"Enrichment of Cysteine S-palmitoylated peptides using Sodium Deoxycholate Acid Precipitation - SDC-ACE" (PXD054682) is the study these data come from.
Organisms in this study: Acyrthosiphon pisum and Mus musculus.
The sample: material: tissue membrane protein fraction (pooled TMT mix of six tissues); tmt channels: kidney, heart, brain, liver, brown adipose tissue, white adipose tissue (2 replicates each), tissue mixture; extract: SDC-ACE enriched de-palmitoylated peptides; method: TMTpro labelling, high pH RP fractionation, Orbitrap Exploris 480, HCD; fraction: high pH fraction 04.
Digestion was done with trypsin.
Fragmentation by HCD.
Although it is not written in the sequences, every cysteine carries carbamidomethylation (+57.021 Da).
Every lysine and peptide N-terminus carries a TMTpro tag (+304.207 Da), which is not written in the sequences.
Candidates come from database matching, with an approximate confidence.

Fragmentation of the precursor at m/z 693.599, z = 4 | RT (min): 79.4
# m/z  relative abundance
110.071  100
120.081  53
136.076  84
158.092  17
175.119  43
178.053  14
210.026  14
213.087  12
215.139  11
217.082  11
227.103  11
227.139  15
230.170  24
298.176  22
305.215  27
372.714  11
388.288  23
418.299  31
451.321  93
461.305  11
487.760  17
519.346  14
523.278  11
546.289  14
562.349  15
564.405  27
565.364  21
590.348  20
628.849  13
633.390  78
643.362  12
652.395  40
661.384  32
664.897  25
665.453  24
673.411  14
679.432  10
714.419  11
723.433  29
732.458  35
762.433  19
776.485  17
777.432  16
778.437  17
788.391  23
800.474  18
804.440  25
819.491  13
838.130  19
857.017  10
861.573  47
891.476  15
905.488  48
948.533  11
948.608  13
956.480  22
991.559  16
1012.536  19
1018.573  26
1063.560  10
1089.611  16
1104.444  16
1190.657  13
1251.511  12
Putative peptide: ITNVSEEDSGEYFCLASNK
Confidence in the match: 0.99
Mods: only the fixed ones
Formula: C107[13C]14H189N25[15N]4O42S
Calculated mass: 2770.3617 Da
Explained intensity: 34%
Bond coverage: 10 of 18
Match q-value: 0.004
Organism: Mus musculus
Precursor neutral mass: 2770.367 Da
Order taken from the database: E7-L15
Identified fragments: y1 = 451.321 | y2 = 565.364 | y3 = 652.395 | y4 = 723.433 | b1 = 418.299 | b2 = 519.346 | b3 = 633.390 | b4 = 732.458 | b5 = 819.491 | b6 = 948.533 | imm. F = 120.081 | imm. Y = 136.076 | intact tag = 305.215